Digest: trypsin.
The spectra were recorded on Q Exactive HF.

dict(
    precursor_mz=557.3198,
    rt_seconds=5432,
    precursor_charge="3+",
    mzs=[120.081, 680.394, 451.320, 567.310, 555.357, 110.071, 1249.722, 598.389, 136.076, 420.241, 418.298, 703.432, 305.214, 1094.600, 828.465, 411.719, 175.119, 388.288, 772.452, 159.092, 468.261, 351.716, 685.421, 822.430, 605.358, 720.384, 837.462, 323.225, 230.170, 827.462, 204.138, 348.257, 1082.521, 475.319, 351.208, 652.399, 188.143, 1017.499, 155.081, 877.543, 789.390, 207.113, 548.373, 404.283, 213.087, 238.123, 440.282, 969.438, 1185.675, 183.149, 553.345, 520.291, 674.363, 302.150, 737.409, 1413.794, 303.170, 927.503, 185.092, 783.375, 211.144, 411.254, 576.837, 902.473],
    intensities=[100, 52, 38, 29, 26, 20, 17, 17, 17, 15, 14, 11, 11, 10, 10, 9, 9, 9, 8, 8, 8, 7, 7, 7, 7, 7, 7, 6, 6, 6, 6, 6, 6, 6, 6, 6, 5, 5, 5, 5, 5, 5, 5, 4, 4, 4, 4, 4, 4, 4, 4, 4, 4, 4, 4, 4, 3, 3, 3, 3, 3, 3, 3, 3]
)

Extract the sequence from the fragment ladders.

The precursor's neutral mass is 1668.938 Da, given m/z 557.3198 and charge 3+.

y ions in order from the C-terminus, measured from water plus a proton (19.018):
y1 451.320: +432.302 = K(+304.21)
y2 598.389: +147.069 = F
y3 685.421: +87.032 = S
y4 772.452: +87.031 = S
The whole peptide (MH+) lies 897.49 above the last y ion, matching residues not identified by this step

Beginning at a proton (1.007), read the b ions from the N-terminus:
b1 420.241: +419.234 = a mass that would fit D, after taking off the terminal +304.21
b2 567.310: +147.069 = F
b3 680.394: +113.084 = L/I
b4 827.462: +147.068 = F

The complement of y 772.452 lies 71.04 from b 827.462: A

Putting the steps together: {419.234}FLFASSFK(+304.21). This is not a full sequence. L is written for L/I.

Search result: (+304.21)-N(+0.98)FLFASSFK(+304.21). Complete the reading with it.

(+304.21)-N(+0.98) accounts for the 419.234 gap (calc. 419.234).
Peptide mass: 1668.937 Da (calculated).

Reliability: very high, 99%
Ion assignments: 120.081 [F immonium], 305.214 [intact tag], 420.241 [b1], 451.320 [y1], 567.310 [b2], 598.389 [y2], 652.399 [a3], 680.394 [b3], 685.421 [y3], 772.452 [y4], 827.462 [b4]